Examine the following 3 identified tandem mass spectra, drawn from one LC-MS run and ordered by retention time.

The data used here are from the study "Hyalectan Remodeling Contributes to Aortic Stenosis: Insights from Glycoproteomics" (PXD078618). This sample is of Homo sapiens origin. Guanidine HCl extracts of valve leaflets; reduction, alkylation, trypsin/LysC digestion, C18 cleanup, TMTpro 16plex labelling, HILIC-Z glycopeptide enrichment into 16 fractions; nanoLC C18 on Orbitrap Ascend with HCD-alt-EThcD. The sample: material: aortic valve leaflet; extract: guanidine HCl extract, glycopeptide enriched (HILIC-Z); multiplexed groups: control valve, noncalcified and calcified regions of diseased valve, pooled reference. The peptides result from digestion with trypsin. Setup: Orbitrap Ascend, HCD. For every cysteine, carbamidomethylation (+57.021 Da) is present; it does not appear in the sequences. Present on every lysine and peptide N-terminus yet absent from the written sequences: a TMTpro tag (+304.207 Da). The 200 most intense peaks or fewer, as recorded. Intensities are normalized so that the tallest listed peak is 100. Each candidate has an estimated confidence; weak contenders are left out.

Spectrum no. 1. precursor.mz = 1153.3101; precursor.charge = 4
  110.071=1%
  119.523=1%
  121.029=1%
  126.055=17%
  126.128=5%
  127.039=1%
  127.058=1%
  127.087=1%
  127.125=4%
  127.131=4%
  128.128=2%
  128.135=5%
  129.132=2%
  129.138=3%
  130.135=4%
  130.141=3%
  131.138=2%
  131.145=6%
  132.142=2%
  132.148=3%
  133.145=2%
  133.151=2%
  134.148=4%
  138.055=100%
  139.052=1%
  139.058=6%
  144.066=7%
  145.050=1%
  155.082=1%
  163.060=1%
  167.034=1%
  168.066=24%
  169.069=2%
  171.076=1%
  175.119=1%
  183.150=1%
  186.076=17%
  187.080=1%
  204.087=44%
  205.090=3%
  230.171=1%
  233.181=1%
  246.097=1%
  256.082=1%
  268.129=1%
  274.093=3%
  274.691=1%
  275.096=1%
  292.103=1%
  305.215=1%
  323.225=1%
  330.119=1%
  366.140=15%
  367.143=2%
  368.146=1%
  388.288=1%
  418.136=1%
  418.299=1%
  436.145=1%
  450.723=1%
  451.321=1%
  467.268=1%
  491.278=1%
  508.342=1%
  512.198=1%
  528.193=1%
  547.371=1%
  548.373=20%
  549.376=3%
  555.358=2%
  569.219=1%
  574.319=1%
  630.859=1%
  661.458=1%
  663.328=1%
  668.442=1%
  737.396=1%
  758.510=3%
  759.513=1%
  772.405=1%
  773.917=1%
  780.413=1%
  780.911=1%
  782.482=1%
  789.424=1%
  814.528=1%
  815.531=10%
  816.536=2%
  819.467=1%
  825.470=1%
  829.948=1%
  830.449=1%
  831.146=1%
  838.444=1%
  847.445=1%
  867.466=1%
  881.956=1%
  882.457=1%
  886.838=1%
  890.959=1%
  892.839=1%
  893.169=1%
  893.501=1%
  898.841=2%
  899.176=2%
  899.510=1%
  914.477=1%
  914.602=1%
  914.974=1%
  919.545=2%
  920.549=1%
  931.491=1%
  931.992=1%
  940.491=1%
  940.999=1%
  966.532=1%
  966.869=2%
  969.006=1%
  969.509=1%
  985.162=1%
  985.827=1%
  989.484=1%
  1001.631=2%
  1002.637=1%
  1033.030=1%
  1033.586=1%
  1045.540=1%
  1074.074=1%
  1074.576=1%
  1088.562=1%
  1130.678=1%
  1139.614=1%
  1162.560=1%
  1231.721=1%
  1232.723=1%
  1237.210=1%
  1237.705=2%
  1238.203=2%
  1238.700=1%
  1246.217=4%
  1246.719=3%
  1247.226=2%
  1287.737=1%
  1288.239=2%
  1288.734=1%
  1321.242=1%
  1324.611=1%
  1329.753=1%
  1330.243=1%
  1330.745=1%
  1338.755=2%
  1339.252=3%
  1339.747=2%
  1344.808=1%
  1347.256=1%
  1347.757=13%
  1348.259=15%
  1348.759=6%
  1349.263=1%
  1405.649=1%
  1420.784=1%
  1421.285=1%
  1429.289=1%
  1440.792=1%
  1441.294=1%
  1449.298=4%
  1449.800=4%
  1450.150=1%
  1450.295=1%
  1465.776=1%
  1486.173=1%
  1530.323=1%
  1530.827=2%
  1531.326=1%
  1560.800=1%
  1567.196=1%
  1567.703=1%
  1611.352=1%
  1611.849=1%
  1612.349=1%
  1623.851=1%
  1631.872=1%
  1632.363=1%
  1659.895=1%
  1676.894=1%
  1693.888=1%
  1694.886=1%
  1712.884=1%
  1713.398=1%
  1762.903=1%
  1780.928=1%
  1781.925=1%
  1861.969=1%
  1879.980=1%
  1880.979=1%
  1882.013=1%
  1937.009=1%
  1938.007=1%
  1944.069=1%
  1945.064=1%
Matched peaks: 451.321 [y1] | 548.373 [y2] | 758.510 [y4] | 815.531 [y5] | 914.602 [y6] | 1001.631 [y7] | 1231.721 [y9] | 418.299 [b1] | 555.358 [b2] | 668.442 [b3] | 782.482 [b4] | 919.545 [b5] | 138.055 [HexNAc fragment] | 144.066 [HexNAc fragment] | 168.066 [HexNAc-2H2O] | 186.076 [HexNAc-H2O] | 204.087 [HexNAc] | 366.140 [HexHexNAc] | 512.198 [HexHexNAcFuc] | 898.841 [Y1³⁺] | 1246.217 [Y0²⁺] | 1347.757 [Y1²⁺] | 1449.298 [Y2²⁺] | 1530.323 [Y3²⁺] | 127.087 [int GP-CO] | 155.082 [int GP] | 305.215 [whole tag] | 126.128 [reporter] | 127.125 [reporter] | 127.131 [reporter] | 128.128 [reporter] | 128.135 [reporter] | 129.132 [reporter] | 129.138 [reporter] | 130.135 [reporter] | 130.141 [reporter] | 131.138 [reporter] | 131.145 [reporter] | 132.142 [reporter] | 132.148 [reporter] | 133.145 [reporter] | 133.151 [reporter] | 134.148 [reporter] | 139.058 [HexNAc fragment+i] | 169.069 [HexNAc-2H2O+i] | 187.080 [HexNAc-H2O+i] | 205.090 [HexNAc+i] | 367.143 [HexHexNAc+i] | 368.146 [HexHexNAc+2i] | 549.376 [y2+i] | 759.513 [y4+i] | 816.536 [y5+i] | 899.176 [Y1³⁺+i] | 899.510 [Y1³⁺+2i] | 920.549 [b5+i] | 1002.637 [y7+i] | 1232.723 [y9+i] | 1246.719 [Y0²⁺+i] | 1247.226 [Y0²⁺+2i] | 1348.259 [Y1²⁺+i] | 1348.759 [Y1²⁺+2i] | 1349.263 [Y1²⁺+3i] | 1449.800 [Y2²⁺+i] | 1450.295 [Y2²⁺+2i] | 1530.827 [Y3²⁺+i] | 1531.326 [Y3²⁺+2i]
Likeliest peptide: LHINHNNLTESVGPLPK with an N-glycan of about 2118 Da, composition not settled, taking the precursor as the M+1 isotope peak
Est. probability: 90%
Measured neutral mass: 4609.211 Da

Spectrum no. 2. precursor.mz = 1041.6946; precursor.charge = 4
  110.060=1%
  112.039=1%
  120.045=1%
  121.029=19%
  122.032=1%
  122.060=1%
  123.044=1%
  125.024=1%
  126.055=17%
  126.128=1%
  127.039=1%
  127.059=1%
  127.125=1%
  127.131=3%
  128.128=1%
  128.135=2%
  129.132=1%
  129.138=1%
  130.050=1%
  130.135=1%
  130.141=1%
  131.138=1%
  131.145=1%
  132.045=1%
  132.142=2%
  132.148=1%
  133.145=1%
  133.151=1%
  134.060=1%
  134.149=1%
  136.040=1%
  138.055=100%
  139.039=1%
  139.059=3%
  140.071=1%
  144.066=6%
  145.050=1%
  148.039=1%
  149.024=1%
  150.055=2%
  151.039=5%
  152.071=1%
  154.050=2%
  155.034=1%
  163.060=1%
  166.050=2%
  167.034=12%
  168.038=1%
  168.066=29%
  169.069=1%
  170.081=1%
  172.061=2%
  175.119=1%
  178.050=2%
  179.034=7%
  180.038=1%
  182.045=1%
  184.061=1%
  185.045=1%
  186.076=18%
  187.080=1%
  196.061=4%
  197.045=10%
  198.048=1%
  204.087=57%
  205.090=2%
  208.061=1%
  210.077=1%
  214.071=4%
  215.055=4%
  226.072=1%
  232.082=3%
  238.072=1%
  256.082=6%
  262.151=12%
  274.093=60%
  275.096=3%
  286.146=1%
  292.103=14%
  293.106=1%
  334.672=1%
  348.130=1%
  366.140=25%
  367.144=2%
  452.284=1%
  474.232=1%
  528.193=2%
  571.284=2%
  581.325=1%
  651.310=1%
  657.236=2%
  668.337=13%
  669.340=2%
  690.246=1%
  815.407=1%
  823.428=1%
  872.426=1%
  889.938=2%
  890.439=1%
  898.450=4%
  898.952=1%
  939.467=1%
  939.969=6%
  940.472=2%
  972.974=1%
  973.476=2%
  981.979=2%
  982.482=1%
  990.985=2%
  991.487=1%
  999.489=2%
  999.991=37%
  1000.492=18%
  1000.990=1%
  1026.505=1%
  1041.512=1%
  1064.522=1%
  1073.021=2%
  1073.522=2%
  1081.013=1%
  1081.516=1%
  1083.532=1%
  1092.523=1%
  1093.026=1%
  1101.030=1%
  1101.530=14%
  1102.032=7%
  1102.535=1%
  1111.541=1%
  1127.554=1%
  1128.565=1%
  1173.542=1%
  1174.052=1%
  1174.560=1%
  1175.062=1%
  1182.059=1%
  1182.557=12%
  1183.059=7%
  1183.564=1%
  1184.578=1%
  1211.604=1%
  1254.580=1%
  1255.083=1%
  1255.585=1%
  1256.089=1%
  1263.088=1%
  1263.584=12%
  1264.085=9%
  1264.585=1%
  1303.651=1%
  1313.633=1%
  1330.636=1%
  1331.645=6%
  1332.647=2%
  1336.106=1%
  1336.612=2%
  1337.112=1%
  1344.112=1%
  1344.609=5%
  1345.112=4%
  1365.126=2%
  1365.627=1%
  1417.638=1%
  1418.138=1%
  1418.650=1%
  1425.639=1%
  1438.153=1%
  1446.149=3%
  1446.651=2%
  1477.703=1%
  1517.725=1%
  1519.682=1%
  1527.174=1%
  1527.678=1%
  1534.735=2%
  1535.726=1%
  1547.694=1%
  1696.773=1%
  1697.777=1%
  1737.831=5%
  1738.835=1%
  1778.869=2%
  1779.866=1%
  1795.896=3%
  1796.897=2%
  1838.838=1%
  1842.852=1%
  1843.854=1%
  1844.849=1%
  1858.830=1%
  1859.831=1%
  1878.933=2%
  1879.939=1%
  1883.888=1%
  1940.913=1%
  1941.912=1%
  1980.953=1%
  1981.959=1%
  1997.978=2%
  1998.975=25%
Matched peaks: 262.151 [y2] | 571.284 [y5] | 668.337 [y6] | 872.426 [y8] | 973.476 [y9] | 1101.530 [y10] | 1344.609 [y12] | 452.284 [b1] | 581.325 [b2] | 1128.565 [b7] | 138.055 [HexNAc fragment] | 144.066 [HexNAc fragment] | 168.066 [HexNAc-2H2O] | 186.076 [HexNAc-H2O] | 204.087 [HexNAc] | 274.093 [NeuAc-H2O] | 292.103 [NeuAc] | 366.140 [HexHexNAc] | 528.193 [Hex2HexNAc] | 657.236 [HexHexNAcNeuAc] | 898.450 [Y0²⁺] | 999.991 [Y1²⁺] | 1073.021 [Y1+Fuc²⁺] | 1174.560 [Y2+Fuc²⁺] | 1182.557 [Y3²⁺] | 1263.584 [Y4²⁺] | 1795.896 [Y0] | 1998.975 [Y1] | 126.128 [reporter] | 127.125 [reporter] | 127.131 [reporter] | 128.128 [reporter] | 128.135 [reporter] | 129.132 [reporter] | 129.138 [reporter] | 130.135 [reporter] | 130.141 [reporter] | 131.138 [reporter] | 131.145 [reporter] | 132.142 [reporter] | 132.148 [reporter] | 133.145 [reporter] | 133.151 [reporter] | 134.149 [reporter] | 139.059 [HexNAc fragment+i] | 169.069 [HexNAc-2H2O+i] | 187.080 [HexNAc-H2O+i] | 205.090 [HexNAc+i] | 275.096 [NeuAc-H2O+i] | 293.106 [NeuAc+i] | 367.144 [HexHexNAc+i] | 669.340 [y6+i] | 898.952 [Y0²⁺+i] | 1000.492 [Y1²⁺+i] | 1000.990 [Y1²⁺+2i] | 1073.522 [Y1+Fuc²⁺+i] | 1102.535 [y10+i] | 1175.062 [Y2+Fuc²⁺+i] | 1183.059 [Y3²⁺+i] | 1183.564 [Y3²⁺+2i] | 1264.085 [Y4²⁺+i] | 1264.585 [Y4²⁺+2i] | 1796.897 [Y0+i]
Likeliest peptide: FENQTGFPPPDSR plus an N-glycan near 2368 Da; its composition is open
Est. probability: 90%
Measured neutral mass: 4162.749 Da

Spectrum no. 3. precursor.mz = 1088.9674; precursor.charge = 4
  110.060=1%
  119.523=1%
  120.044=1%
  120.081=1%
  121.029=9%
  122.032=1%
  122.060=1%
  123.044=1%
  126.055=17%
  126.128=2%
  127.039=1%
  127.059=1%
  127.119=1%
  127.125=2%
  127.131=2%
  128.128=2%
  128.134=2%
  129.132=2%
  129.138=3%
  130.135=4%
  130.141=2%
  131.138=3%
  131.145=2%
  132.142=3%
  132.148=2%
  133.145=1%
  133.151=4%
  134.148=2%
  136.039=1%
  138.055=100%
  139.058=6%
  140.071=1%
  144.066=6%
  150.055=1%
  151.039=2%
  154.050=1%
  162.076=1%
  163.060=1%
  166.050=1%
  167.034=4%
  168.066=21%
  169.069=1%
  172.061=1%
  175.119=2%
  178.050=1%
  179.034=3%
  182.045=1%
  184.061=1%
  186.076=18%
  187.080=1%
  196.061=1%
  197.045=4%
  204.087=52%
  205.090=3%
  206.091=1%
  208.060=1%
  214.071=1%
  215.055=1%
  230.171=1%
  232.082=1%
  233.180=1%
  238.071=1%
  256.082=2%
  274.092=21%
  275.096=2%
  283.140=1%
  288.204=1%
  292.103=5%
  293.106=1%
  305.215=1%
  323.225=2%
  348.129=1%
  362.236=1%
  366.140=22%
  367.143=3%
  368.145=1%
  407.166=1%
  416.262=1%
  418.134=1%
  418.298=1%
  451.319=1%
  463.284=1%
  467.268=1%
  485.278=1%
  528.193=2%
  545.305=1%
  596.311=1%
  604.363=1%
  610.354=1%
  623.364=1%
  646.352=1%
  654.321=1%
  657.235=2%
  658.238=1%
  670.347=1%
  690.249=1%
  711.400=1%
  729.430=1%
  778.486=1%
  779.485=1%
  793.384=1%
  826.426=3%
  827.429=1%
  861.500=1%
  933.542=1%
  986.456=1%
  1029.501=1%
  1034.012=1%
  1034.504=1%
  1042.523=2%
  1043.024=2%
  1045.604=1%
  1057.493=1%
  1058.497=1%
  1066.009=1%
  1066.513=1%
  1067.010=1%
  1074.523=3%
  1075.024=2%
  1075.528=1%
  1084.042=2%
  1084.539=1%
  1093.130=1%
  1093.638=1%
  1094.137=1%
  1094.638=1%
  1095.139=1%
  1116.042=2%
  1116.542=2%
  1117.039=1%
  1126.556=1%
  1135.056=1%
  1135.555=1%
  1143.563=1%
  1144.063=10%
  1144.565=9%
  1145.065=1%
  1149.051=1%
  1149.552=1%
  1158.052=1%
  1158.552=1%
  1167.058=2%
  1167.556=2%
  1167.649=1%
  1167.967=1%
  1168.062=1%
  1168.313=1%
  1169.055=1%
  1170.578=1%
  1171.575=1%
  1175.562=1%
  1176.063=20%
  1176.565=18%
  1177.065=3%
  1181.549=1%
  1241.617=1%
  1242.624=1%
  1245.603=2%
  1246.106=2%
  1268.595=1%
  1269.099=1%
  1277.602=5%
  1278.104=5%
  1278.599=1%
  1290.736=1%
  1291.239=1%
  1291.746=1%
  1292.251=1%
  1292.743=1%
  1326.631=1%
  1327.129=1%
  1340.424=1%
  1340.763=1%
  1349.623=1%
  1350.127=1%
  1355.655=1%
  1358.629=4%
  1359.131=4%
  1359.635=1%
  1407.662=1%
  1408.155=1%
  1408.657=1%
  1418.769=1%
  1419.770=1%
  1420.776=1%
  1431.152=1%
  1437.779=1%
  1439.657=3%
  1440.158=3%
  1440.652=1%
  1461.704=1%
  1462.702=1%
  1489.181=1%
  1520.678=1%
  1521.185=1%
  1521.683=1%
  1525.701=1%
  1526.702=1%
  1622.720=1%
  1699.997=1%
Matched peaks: 175.119 [y1] | 826.426 [b5] | 1057.493 [b7] | 1170.578 [b8] | 1074.523 [y9-NH3] | 1029.501 [a7] | 138.055 [HexNAc fragment] | 144.066 [HexNAc fragment] | 168.066 [HexNAc-2H2O] | 186.076 [HexNAc-H2O] | 204.087 [HexNAc] | 274.092 [NeuAc-H2O] | 292.103 [NeuAc] | 366.140 [HexHexNAc] | 528.193 [Hex2HexNAc] | 657.235 [HexHexNAcNeuAc] | 1176.063 [Y1²⁺] | 1277.602 [Y2²⁺] | 1358.629 [Y3²⁺] | 1439.657 [Y4²⁺] | 305.215 [whole tag] | 126.128 [reporter] | 127.119 [reporter] | 127.125 [reporter] | 127.131 [reporter] | 128.128 [reporter] | 128.134 [reporter] | 129.132 [reporter] | 129.138 [reporter] | 130.135 [reporter] | 130.141 [reporter] | 131.138 [reporter] | 131.145 [reporter] | 132.142 [reporter] | 132.148 [reporter] | 133.145 [reporter] | 133.151 [reporter] | 134.148 [reporter] | 139.058 [HexNAc fragment+i] | 169.069 [HexNAc-2H2O+i] | 187.080 [HexNAc-H2O+i] | 205.090 [HexNAc+i] | 206.091 [HexNAc+2i] | 275.096 [NeuAc-H2O+i] | 293.106 [NeuAc+i] | 367.143 [HexHexNAc+i] | 368.145 [HexHexNAc+2i] | 658.238 [HexHexNAcNeuAc+i] | 827.429 [b5+i] | 1058.497 [b7+i] | 1075.528 [y9-NH3+i] | 1171.575 [b8+i] | 1176.565 [Y1²⁺+i] | 1177.065 [Y1²⁺+2i] | 1278.104 [Y2²⁺+i] | 1278.599 [Y2²⁺+2i] | 1359.131 [Y3²⁺+i] | 1359.635 [Y3²⁺+2i] | 1440.158 [Y4²⁺+i] | 1440.652 [Y4²⁺+2i]
Likeliest peptide: GTFTDCALANM[Oxidation]TEQIR plus an N-glycan near 2205 Da; its composition is open
Est. probability: 90%
Measured neutral mass: 4351.840 Da